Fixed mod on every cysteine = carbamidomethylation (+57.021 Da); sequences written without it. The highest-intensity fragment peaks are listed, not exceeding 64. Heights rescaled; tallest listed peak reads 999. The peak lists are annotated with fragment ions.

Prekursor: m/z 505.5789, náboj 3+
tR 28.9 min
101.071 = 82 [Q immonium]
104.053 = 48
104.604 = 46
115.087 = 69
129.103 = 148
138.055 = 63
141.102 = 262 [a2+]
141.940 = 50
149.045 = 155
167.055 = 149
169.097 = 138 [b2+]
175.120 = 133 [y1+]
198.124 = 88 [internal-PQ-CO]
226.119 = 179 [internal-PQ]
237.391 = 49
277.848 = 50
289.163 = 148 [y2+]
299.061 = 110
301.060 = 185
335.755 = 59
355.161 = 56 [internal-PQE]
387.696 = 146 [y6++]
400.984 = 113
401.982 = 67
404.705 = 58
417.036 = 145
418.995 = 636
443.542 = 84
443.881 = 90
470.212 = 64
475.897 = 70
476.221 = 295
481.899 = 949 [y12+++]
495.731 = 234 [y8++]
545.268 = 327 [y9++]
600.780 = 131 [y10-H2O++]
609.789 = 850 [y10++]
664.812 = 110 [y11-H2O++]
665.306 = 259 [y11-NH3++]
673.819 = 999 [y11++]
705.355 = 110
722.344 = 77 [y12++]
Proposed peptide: APQEVSEAERENR
Confidence: confident, 99%
Chemical formula: C60H99N21O25
Calculated mass: 1513.7121 Da
Precursor error: +1.8 ppm
Share of listed intensity explained: 64%
Bond coverage: 8 of 12
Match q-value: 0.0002
Order not fixed by the main ion series: S6-E7, A8-E11

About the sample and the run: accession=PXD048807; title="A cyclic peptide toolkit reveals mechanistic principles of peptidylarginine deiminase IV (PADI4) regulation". The sample is from Mus musculus. Sample conditions: strain: E14 mouse embryonic stem cells; material: cell lysate; genotype: stable expression of human PADI4; extract: cyclic peptide pull-down. The peptides come from proteins digested with trypsin. Mass spectrometer Q Exactive, fragmentation HCD.